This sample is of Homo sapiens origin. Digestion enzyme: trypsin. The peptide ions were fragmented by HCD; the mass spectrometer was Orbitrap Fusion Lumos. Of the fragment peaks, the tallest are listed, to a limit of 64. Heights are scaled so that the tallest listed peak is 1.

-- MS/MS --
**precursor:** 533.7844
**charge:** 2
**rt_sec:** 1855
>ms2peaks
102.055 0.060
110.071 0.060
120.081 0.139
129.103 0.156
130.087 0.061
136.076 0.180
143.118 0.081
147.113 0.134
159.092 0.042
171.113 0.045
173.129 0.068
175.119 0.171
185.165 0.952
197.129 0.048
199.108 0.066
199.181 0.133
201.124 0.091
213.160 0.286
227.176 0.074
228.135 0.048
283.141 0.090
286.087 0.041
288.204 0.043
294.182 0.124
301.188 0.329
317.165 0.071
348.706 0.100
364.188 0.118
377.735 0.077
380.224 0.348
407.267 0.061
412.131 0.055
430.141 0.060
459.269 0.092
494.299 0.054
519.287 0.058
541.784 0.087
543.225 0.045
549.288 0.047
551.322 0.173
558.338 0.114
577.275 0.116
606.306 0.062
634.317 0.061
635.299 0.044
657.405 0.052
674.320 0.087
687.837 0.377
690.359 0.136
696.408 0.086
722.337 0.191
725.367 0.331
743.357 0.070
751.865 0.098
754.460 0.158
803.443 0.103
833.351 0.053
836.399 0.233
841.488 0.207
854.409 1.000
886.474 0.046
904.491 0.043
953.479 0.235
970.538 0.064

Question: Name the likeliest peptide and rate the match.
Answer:
  LVEC[Propionamide]GSLFK: 0.90

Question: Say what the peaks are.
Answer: 854.409 [y7]; 185.165 [a2]; 725.367 [y6]; 213.160 [b2]; 953.479 [y8]; 836.399 [y7-H2O]; 551.322 [y5]; 129.103 [y1-H2O]; 120.081 [F immonium]; 147.113 [y1]; 294.182 [y2]; 201.124 [SL internal]; 173.129 [SL-CO internal]; 130.087 [y1-NH3]; 407.267 [y3]; 102.055 [E immonium]; 494.299 [y4]

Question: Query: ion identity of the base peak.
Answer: The ion at m/z 854.409 is y7, corresponding to the last 7 residues (ECGSLFK), charge 1+.

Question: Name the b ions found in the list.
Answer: b2.

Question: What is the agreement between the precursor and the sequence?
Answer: Theoretical m/z 533.7837; mass error +1.3 ppm.

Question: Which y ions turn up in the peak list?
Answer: y1, y2, y3, y4, y5, y6, y7 and y8.